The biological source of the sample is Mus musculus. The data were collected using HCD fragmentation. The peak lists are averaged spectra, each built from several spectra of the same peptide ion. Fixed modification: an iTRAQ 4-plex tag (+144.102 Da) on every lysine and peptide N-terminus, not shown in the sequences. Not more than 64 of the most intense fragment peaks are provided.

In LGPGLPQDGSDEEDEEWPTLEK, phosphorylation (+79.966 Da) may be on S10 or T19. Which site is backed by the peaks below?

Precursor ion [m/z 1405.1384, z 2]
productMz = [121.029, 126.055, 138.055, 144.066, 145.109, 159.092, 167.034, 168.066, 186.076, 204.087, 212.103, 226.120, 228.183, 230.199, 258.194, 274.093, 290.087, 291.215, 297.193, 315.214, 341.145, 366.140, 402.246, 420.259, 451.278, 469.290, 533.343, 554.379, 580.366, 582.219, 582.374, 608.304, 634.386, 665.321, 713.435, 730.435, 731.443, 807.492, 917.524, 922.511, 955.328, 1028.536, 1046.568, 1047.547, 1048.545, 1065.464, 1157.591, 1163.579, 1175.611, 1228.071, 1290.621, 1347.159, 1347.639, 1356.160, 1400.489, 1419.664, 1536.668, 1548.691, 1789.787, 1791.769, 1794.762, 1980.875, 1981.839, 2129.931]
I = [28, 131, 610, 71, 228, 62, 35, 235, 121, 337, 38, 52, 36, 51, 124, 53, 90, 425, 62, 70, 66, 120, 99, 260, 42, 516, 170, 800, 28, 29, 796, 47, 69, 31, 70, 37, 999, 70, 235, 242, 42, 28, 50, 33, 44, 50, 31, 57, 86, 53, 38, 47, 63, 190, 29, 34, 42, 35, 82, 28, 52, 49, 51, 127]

The modification sits at S10, so the peptide is LGPGLPQDGS(+79.97)DEEDEEWPTLEK. S10 accounts for y5 at 731.443, y6 at 917.524 and y8 at 1175.611, which T19 cannot do.

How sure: 99%
Peak identities: 731.443 is y5; 554.379 is a5; 582.374 is b5; 469.290 is b4; 291.215 is y1; 420.259 is y2; 922.511 is b8; 917.524 is y6; 145.109 is whole tag; 1356.160 is precursor-H3PO4++; 533.343 is y3; 2129.931 is y17-H3PO4; 258.194 is b1; 402.246 is y2-H2O; 1175.611 is y8; 1789.787 is y14-H3PO4; 713.435 is y5-H2O; 807.492 is b7; 315.214 is b2; 634.386 is y4; 341.145 is int(PQD); 159.092 is imm W; 1163.579 is b11-H3PO4; 226.120 is int(PQ); 1794.762 is b16-H3PO4; 230.199 is a1; 1065.464 is y17-H3PO4++; 1046.568 is y7; 1980.875 is b17-H3PO4; 608.304 is int(PGLPQD); 1048.545 is b10-H3PO4; 451.278 is b4-H2O; 1290.621 is y9; 212.103 is int(GPG); 1419.664 is y10; 1157.591 is y8-H2O